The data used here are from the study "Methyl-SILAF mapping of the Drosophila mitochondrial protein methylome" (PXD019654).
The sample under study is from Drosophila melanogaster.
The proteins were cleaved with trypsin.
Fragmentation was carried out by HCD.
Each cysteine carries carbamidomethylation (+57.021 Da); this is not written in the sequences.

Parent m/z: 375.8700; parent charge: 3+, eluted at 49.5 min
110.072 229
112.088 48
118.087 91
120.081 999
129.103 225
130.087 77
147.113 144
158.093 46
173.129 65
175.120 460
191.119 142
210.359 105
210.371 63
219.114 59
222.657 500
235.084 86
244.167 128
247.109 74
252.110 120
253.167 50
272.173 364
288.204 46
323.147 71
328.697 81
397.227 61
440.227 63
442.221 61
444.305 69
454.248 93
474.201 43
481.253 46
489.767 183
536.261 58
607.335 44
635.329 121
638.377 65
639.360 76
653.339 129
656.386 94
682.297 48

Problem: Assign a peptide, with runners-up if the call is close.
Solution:
  FANHPDLRR (confidence 99%)

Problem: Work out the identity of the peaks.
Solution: 175.120 [y1 +R]; 444.305 [y3 +LR]; 222.657 [y3^2+]; 656.386 [y5 +PD]; 328.697 [y5^2+]; 397.227 [y6^2+ +H]; 454.248 [y7^2+ +N]; 489.767 [y8^2+ +A]; 219.114 [b2 +FA]; 682.297 [b6]; 158.093 [y1-NH3]; 638.377 [y5-H2O]; 639.360 [y5-NH3]; 481.253 [y8-NH3^2+]; 191.119 [a2]; 252.110 [int(NH)]; 323.147 [int(ANH)]; 110.072 [H immonium]; 112.088 [R-NH3 immonium]; 120.081 [F immonium]

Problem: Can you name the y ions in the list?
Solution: y1, y3, y5, y6, y7 and y8.

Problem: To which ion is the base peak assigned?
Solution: mz=120.081; ion=F immonium; description=the immonium ion of phenylalanine

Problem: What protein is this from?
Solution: NADH dehydrogenase [ubiquinone] iron-sulfur protein 3, mitochondrial (ND-30, Q9VZU4), residues 180 to 188.

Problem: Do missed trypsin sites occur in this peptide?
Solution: 1, namely after R8.